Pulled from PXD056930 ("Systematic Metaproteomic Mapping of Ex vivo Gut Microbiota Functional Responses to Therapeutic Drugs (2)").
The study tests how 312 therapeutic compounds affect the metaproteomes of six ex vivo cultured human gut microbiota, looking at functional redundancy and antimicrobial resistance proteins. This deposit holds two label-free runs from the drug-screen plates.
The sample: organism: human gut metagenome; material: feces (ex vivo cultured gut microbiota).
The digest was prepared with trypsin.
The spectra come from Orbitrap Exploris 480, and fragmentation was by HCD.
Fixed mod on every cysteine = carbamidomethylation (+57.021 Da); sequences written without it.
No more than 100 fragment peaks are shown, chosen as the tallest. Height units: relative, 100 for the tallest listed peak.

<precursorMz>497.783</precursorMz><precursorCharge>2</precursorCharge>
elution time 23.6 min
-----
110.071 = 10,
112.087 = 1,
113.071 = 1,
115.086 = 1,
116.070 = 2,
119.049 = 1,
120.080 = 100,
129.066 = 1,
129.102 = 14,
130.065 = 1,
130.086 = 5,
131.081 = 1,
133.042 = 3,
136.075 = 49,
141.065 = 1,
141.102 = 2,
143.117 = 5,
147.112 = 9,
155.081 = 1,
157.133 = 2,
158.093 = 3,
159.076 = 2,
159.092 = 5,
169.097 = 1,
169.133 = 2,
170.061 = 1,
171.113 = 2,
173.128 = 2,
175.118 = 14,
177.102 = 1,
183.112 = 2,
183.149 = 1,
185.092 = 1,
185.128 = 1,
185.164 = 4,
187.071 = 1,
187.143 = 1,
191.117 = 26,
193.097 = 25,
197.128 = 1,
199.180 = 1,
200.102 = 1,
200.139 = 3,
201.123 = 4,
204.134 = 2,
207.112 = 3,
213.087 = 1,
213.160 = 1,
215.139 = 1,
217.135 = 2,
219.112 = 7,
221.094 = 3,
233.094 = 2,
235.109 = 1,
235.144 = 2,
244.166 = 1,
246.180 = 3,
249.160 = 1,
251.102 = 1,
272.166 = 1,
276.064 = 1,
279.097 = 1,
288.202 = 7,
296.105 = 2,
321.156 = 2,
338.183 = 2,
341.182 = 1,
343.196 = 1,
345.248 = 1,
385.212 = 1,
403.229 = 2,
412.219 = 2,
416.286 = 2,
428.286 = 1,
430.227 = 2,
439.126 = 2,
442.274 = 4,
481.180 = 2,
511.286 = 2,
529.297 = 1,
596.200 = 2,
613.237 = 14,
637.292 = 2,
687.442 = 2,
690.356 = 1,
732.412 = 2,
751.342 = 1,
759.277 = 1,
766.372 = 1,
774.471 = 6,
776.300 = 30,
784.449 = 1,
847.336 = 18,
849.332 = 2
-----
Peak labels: y1 +K at 147.112; y2 +V at 246.180; y3 +V at 345.248; y4 +A at 416.286; y7 +GTL at 687.442; y8 +S at 774.471; b2 +GY at 221.094; y1-18 at 129.102; y1-17 at 130.086; a2 at 193.097; internal-GTLA at 343.196; imm. Y at 136.075
Candidates:
  GYSGTLAVVK | 0.99
PTMs: none
Elemental formula: C45H75N11O14
Monoisotopic mass: 993.5495 Da
Matched intensity: 25%
Backbone bonds with an ion: 6 of 9
Measured neutral mass: 993.551 Da